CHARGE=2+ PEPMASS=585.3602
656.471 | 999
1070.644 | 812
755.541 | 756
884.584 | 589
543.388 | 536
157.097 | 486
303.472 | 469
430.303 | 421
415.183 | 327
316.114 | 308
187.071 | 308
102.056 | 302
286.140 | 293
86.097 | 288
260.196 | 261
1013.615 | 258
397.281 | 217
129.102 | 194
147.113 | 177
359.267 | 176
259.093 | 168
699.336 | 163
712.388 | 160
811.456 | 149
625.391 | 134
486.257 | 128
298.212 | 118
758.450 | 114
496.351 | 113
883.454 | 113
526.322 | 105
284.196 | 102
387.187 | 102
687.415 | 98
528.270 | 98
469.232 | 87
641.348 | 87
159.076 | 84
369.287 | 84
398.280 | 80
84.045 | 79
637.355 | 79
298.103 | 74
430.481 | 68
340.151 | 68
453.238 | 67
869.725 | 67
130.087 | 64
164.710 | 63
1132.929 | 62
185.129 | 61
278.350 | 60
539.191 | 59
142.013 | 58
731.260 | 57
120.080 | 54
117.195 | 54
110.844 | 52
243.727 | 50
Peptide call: VGEEVLLAVIK (prob. 99%)
Modifications: none | Formula: C54H96N12O16 | Calculated monoisotopic mass: 1168.7067 Da | Cleavages seen: 10 of 10 | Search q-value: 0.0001 | Taxon: Drosophila melanogaster | Precursor neutral mass: 1168.706 Da | Residues whose order the peaks leave open: none
Fragment ions: 147.113 is y1; 260.196 is y2; 359.267 is y3; 430.303 is y4; 543.388 is y5; 656.471 is y6; 755.541 is y7; 884.584 is y8; 1013.615 is y9; 1070.644 is y10; 157.097 is b2; 286.140 is b3; 415.183 is b4; 811.456 is b8; 130.087 is y1-NH3; 129.102 is a2; 387.187 is a4; 159.076 is int(GE-CO); 185.129 is int(LA); 187.071 is int(GE); 259.093 is int(EE); 284.196 is int(LAV); 298.103 is int(GEE-H2O); 298.212 is int(LLA); 316.114 is int(GEE); 397.281 is int(VLLA); 84.045 is imm E-H2O; 86.097 is imm L/I; 102.056 is imm E
Probably co-isolated: KNTPEEIALATVQALR (3+, m/z 585.33): 687.415 is y6; 699.336 is b6; 758.450 is y7; 883.454 is b8

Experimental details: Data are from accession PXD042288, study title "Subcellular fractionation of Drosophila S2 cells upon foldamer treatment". Organism(s): Drosophila melanogaster. Cells were separated with a subcellular protein fractionation kit with an adapted MNase step, then digested by iST with SP3. Peptides were run on nanoLC C18 with a 50-min gradient and DDA on a Q Exactive HF or Orbitrap Exploris 480. Sample details: material: cultured cells; medium: Schneider's Drosophila medium; time: 48 h. The proteins had been digested by trypsin. Acquisition details: instrument Q Exactive HF, fragmentation HCD.